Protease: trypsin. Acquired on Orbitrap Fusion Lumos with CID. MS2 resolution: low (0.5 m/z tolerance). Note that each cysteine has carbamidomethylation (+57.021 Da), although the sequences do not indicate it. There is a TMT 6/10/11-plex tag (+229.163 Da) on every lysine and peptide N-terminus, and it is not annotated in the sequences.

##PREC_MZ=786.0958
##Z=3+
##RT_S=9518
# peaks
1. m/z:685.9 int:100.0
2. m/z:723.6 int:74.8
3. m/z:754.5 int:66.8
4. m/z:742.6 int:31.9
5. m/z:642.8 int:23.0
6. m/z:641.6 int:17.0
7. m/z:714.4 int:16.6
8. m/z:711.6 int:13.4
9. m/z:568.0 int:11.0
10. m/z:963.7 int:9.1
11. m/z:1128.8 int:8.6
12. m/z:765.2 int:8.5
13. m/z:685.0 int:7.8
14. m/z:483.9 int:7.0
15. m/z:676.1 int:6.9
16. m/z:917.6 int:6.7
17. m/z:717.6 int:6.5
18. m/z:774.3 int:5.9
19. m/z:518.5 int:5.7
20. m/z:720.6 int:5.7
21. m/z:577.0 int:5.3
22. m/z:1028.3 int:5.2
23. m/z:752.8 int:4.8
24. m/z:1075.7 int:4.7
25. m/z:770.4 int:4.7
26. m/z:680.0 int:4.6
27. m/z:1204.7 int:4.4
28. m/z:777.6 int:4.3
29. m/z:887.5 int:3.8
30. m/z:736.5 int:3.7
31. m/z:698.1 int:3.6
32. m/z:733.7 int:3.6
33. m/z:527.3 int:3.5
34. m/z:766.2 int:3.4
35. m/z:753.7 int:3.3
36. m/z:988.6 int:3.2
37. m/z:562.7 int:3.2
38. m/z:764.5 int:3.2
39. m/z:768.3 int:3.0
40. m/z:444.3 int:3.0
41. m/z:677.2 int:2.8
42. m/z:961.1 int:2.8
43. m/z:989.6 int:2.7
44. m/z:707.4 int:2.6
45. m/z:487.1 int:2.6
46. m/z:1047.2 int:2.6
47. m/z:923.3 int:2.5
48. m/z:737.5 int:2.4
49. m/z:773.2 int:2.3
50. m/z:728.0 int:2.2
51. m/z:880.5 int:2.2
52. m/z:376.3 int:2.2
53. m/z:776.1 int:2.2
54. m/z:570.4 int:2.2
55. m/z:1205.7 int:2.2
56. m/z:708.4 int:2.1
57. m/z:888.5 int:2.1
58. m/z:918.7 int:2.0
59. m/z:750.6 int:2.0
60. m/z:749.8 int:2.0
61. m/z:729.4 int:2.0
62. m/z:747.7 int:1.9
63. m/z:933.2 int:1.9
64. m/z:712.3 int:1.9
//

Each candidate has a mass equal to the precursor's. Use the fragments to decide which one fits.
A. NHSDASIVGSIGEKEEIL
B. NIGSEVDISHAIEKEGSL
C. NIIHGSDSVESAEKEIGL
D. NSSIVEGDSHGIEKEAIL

Pick C, NIIHGSDSVESAEKEIGL.

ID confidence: 99%
Peak identities:
  917.6 y6
  988.6 y7
  1075.7 y8
  1204.7 y9
  570.4 b3
  707.4 b4
  764.5 b5
  577.0 b9²⁺
  641.6 b10²⁺
  685.0 b11²⁺
  720.6 b12²⁺
  963.7 b14²⁺
  642.8 b14³⁺
  685.9 b15³⁺
  723.6 b16³⁺
  742.6 b17³⁺
  568.0 b9-H2O²⁺
  711.6 b12-H2O²⁺
  918.7 y6 isotope
  1205.7 y9 isotope